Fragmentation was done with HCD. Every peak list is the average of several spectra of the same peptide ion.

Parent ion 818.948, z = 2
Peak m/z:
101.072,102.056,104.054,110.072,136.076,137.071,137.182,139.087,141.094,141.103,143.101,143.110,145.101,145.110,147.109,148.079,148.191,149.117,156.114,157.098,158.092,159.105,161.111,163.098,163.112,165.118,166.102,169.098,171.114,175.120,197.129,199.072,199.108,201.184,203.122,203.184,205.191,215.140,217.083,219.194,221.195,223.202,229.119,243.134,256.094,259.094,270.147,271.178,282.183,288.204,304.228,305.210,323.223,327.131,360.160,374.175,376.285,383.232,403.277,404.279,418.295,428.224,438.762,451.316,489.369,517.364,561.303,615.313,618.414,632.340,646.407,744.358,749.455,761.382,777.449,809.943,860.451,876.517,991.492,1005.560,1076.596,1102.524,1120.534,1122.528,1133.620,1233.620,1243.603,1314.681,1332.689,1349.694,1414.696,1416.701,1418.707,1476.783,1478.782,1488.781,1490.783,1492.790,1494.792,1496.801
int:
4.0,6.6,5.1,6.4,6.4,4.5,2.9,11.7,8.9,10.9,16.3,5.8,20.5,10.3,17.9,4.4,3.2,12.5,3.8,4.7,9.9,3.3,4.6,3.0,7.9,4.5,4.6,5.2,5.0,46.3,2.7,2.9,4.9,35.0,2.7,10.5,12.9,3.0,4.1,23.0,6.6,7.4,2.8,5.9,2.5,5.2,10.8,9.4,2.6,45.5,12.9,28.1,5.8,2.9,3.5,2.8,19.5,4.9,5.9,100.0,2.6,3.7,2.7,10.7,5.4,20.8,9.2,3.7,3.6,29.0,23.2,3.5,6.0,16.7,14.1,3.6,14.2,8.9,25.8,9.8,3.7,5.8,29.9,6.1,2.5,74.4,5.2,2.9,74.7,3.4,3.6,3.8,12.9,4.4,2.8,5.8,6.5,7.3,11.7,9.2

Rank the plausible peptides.
[+304.2054]-VLEMVEAGSELR
How sure: 0.99
Other contenders: nothing close

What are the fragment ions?
102.056: E immonium; 104.054: M immonium; 158.092: y1-17; 175.120: y1; 199.072: internal SE-18; 215.140: internal LE-28; 217.083: internal SE; 229.119: internal VE; 243.134: internal LE; 271.178: y2-17; 288.204: y2; 305.210: cleaved tag; 360.160: internal EMV; 374.175: internal LEM; 376.285: a1; 404.279: b1; 489.369: a2; 517.364: b2; 561.303: y5; 615.313: y6-17; 618.414: a3; 632.340: y6; 646.407: b3; 744.358: y7-17; 749.455: a4; 761.382: y7; 777.449: b4; 809.943: precursor-18^2; 860.451: y8; 876.517: b5; 991.492: y9; 1005.560: b6; 1076.596: b7; 1102.524: y10-18; 1120.534: y10; 1133.620: b8; 1233.620: y11; 1349.694: b10

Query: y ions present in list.
y1, y2, y5, y6, y7, y8, y9, y10 and y11.

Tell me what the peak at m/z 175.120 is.
The ion y1 accounts for m/z 175.120: the last residue (R), charge 1+.

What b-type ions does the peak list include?
b1, b2, b3, b4, b5, b6, b7, b8 and b10.

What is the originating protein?
2-amino-3-ketobutyrate coenzyme A ligase (kbl, P0AB77), residues 288 to 299.